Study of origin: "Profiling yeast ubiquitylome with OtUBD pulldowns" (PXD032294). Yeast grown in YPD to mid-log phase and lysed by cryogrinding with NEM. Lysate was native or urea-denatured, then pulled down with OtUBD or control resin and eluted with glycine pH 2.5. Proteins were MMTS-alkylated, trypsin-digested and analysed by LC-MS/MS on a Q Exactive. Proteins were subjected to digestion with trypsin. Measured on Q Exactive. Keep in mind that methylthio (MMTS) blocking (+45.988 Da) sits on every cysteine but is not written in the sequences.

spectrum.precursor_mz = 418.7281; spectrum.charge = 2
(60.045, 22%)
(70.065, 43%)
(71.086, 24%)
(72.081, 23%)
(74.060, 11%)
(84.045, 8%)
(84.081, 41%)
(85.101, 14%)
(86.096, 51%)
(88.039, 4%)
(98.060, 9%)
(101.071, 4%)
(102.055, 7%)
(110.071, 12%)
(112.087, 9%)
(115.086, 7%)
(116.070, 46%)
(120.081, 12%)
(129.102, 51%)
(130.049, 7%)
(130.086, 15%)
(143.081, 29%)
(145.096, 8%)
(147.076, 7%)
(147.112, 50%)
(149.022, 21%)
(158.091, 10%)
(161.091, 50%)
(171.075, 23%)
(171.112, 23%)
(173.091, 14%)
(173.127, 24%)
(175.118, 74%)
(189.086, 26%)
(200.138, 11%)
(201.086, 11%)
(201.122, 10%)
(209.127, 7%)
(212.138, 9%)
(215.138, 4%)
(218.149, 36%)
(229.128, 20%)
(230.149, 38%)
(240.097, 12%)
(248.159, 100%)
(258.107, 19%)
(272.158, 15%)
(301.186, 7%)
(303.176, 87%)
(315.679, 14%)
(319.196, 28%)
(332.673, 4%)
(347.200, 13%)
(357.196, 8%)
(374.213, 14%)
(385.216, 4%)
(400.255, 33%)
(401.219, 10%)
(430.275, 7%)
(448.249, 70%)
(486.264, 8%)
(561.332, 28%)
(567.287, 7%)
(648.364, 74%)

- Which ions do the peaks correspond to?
  60.045 = a1; 74.060 = Imm-T; 86.096 = Imm-L/I; 112.087 = Imm-R-NH3; 158.091 = y1-NH3; 161.091 = a2; 171.075 = b2-H2O; 175.118 = y1; 189.086 = b2; 229.128 = y2-NH3; 258.107 = b3-H2O; 315.679 = y6-H2O^2; 347.200 = y3; 448.249 = y4; 561.332 = y5; 648.364 = y6

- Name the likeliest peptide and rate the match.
  STSITTAR (0.99)

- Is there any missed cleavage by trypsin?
  Zero.

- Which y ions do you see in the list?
  y1, y3, y4, y5 and y6.